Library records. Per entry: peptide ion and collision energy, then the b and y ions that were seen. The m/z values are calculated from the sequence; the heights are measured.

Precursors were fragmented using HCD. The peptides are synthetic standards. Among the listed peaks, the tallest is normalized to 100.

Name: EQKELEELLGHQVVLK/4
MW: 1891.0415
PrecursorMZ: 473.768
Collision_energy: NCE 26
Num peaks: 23
147.113 16 y1
260.197 13 y2
298.524 5 y8 3+
336.218 5 y9 3+
359.265 6 y3
362.229 19 y6 2+
390.740 69 y7 2+
447.282 100 y8 2+
458.334 5 y4
503.824 57 y9 2+
515.246 3 b4
545.654 12 y14 3+
568.345 50 y10 2+
586.392 12 y5
628.330 2 b5
632.867 18 y11 2+
689.409 4 y12 2+
723.451 5 y6
753.930 2 y13 2+
767.399 2 b13 2+
780.473 24 y7
886.415 2 b7
893.557 8 y8

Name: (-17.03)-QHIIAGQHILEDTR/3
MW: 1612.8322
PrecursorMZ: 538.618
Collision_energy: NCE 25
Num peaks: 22
175.119 7 y1
249.098 69 b2
276.167 87 y2
362.182 63 b3
391.194 6 y3
434.725 37 b8 2+
442.235 15 y7 2+
475.266 33 b4
491.267 28 b9 2+
534.775 42 y9 2+
546.303 16 b5
547.809 10 b10 2+
570.294 95 y10 2+
603.325 8 b6
626.836 100 y11 2+
633.320 50 y5
669.844 63 b12 2+
683.378 50 y12 2+
720.367 9 b13 2+
731.383 10 b7
746.404 19 y6
751.907 8 y13 2+

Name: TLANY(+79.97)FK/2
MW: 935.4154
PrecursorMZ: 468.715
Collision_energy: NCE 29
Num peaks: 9
147.113 5 y1
215.139 20 b2
286.176 2 b3
294.181 4 y2
418.191 2 y6 2+
537.211 7 y3
651.254 17 y4
722.291 100 y5
835.375 6 y6

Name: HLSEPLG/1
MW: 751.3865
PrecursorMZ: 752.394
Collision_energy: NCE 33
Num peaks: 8
189.123 5 y2
251.150 100 b2
286.176 32 y3
338.182 16 b3
415.219 2 y4
467.225 48 b4
502.251 1 y5
677.362 3 b6

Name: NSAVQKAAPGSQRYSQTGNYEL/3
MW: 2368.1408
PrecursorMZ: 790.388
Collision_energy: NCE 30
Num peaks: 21
132.102 15 y1
202.082 23 b2
261.145 8 y2
273.119 33 b3
350.193 3 b7 2+
372.188 18 b4
385.711 3 b8 2+
424.208 7 y3
500.246 5 b5
628.341 5 b6
648.344 8 b13 2+
699.378 14 b7
770.416 27 b8
773.392 10 b15 2+
800.374 3 y14 2+
837.421 19 b16 2+
887.945 12 b17 2+
916.456 23 b18 2+
973.477 100 b19 2+
1055.009 22 b20 2+
1119.530 14 b21 2+

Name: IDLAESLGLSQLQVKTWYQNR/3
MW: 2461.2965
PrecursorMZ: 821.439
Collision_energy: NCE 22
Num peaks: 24
229.118 11 b2
342.202 11 b3
413.239 9 b4
498.257 4 y7 2+
542.282 4 b5
629.314 4 b6
668.362 9 y10 2+
732.391 9 y11 2+
742.398 7 b7
775.907 24 y12 2+
799.420 13 b8
832.449 16 y13 2+
860.960 100 y14 2+
867.411 4 y6
912.504 2 b9
917.502 27 y15 2+
961.018 64 y16 2+
995.506 4 y7
1025.539 67 y17 2+
1061.058 38 y18 2+
1094.574 2 y8
1117.600 33 y19 2+
1175.114 9 y20 2+
1240.678 2 b12